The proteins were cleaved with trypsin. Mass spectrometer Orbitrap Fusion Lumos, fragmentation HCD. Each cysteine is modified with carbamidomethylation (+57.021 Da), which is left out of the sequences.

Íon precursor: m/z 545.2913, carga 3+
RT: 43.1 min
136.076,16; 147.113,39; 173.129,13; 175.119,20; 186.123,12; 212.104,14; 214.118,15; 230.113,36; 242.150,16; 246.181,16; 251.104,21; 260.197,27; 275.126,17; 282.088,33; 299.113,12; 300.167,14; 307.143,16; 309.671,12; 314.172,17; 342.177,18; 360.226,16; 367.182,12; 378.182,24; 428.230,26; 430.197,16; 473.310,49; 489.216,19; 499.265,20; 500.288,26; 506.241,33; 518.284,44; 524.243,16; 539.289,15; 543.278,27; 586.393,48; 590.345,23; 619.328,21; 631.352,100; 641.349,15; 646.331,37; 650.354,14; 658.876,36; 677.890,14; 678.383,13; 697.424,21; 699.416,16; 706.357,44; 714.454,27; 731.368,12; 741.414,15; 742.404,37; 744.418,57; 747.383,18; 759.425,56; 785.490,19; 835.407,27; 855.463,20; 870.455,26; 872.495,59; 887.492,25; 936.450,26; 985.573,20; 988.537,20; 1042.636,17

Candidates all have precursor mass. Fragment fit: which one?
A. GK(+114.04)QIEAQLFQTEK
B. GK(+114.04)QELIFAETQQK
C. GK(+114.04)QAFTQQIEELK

Candidate C: GK(+114.04)QAFTQQIEELK.

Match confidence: firm
Peaks accounted for: y6 759.425; y4 518.284; y1 147.113; y6-NH3 742.404; b5 646.331; y2 260.197; y7-NH3 870.455; b3 428.230; y7 887.492; y8 988.537; b4 499.265; b6 747.383; precursor-H2O(3+) 539.289; y6-H2O 741.414; b2 300.167